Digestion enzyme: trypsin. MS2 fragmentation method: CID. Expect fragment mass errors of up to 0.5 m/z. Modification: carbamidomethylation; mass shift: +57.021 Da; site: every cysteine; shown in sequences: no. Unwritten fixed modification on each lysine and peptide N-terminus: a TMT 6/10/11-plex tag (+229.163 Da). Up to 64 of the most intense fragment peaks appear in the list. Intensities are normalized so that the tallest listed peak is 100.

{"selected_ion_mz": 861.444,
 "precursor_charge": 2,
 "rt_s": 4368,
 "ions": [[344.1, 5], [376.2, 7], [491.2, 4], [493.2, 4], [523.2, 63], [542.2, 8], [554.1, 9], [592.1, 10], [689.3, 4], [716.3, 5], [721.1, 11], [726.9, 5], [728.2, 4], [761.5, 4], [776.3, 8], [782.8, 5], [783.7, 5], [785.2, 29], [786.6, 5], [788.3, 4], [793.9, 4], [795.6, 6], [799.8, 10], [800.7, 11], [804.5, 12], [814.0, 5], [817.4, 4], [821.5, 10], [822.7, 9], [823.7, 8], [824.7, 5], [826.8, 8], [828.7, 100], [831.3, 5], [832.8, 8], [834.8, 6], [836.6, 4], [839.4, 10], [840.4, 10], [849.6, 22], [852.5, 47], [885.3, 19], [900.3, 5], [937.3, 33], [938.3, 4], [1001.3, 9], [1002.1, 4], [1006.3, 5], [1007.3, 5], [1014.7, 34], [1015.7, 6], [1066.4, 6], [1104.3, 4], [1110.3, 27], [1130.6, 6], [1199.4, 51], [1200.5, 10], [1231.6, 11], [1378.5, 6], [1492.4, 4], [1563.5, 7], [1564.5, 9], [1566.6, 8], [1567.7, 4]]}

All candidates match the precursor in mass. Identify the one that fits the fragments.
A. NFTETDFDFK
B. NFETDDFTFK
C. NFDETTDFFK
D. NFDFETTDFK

Final answer: A, NFTETDFDFK. Matched b and y ions by option: 15 for A, 10 for B, 10 for C and 8 for D.

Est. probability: 99%
Annotation:
- 344.1: b1
- 376.2: y1
- 491.2: b2
- 523.2: y2
- 592.1: b3
- 721.1: b4
- 785.2: y4
- 804.5: b5-H2O
- 852.5: precursor-H2O 2+
- 900.3: y5
- 937.3: b6
- 938.3: b6 iso1
- 1001.3: y6
- 1002.1: y6 iso1
- 1066.4: b7-H2O
- 1130.6: y7
- 1199.4: b8
- 1200.5: b8 iso1
- 1231.6: y8
- 1378.5: y9